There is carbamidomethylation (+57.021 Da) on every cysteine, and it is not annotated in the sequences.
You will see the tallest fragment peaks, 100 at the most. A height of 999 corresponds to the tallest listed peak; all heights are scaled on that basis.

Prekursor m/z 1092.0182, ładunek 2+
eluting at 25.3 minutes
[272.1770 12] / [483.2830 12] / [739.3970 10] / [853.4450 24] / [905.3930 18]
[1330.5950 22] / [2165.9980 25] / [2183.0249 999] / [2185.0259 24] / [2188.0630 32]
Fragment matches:
mz,ion
2183.0249,precursor
853.4450,b7
1330.5950,y12
905.3930,y8
483.2830,b4
272.1770,y2
739.3970,b6
Interpretation: LQQLQQNPNDVGMAMQDPR
Assignment confidence: 90%
Runners-up: none found
PTMs: none
Molecular formula: C89H147N29O31S2
Calculated mass: 2182.0259 Da
Precursor mass error: -1.9 ppm
Cleavages seen: 5 of 18
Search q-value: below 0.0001
Precursor neutral mass: 2182.022 Da

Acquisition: The material is from Periconia digitata. Recorded for this sample: strain: Y3 (CNCM I-4278); material: mycelium. Cleavage enzyme: trypsin. The instrument in this experiment was timsTOF Pro.